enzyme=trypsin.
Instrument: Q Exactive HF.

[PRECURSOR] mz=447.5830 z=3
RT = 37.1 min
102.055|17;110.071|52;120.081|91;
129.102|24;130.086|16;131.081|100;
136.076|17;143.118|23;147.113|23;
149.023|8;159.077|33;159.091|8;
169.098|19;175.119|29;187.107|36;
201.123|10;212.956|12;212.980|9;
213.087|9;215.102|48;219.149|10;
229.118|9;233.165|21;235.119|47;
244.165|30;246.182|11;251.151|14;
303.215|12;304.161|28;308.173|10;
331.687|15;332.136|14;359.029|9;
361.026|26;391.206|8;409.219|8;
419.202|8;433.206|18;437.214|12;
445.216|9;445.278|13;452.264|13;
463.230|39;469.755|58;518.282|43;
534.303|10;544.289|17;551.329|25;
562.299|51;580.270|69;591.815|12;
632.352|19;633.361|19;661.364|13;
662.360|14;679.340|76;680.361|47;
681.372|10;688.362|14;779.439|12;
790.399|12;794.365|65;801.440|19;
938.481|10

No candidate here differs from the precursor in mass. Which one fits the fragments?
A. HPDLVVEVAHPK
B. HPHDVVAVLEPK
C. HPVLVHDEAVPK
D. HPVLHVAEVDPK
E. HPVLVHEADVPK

HPDLVVEVAHPK, option A.

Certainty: 0.99
Annotation: 147.11 = y1, 244.17 = y2, 452.26 = y4, 551.33 = y5, 680.36 = y6, 779.44 = y7, 235.12 = b2, 463.23 = b4, 562.30 = b5, 661.36 = b6, 790.40 = b7, 129.10 = y1-18, 130.09 = y1-17, 534.30 = y5-17, 662.36 = y6-18, 331.69 = y6-18^2, 332.14 = b3-18, 445.22 = b4-18, 544.29 = b5-18, 308.17 = internal-VAH, 437.21 = internal-EVAH, 102.06 = E immonium, 110.07 = H immonium
Likely interfering peptide: VDVFEER (2+), giving 175.12 = y1, 215.10 = b2, 304.16 = y2, 433.21 = y3, 580.27 = y4, 679.34 = y5, 794.37 = y6